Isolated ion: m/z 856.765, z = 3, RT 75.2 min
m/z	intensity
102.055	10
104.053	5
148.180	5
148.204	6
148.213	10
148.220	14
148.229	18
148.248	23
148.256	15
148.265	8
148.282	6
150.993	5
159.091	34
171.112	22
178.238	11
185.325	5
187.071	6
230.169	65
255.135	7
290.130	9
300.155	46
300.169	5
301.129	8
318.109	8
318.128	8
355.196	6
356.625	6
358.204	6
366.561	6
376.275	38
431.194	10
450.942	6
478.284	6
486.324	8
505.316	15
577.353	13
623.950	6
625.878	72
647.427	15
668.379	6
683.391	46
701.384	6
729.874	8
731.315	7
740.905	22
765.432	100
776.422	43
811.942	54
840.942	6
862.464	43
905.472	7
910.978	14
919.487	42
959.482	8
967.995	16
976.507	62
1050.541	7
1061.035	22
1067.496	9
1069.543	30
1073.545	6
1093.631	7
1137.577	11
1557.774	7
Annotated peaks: 102.055: E immonium, 104.053: M immonium, 159.091: W immonium, 171.112: b2, 187.071: int GE, 230.169: intact tag, 290.130: int MW-CO, 300.155: b3, 301.129: int WN, 318.109: int GEM, 318.128: int MW, 376.275: y1, 431.194: b4, 486.324: int K[+229.1629]Q, 505.316: y2, 625.878: y6++, 668.379: y3, 683.391: y7++, 731.315: b6, 740.905: y8++, 765.432: y4, 776.422: y9++, 811.942: y10++, 862.464: y11++, 910.978: y12-NH3++, 919.487: y12++, 967.995: y13-NH3++, 976.507: y13++, 1061.035: y14-NH3++, 1069.543: y14++
First choice: LGEMWNNTAADDK[+229.1629]QPYEK[+229.1629], near certain
Monoisotopic mass: 2567.2732 Da
Matched intensity: 75%
Bond coverage: 15 of 17
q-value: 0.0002
Organism: Felis catus
Precursor neutral mass: 2567.273 Da
Order not fixed by the main ion series: L1-G2, K13-Q14

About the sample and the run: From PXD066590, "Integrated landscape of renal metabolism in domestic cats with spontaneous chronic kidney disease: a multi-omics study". Taxon: Felis catus. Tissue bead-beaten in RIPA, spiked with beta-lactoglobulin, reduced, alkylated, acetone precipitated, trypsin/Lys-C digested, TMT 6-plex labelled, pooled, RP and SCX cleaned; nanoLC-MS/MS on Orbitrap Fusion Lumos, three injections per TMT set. The digest was prepared with trypsin. What were the spectra measured on? Orbitrap Fusion Lumos.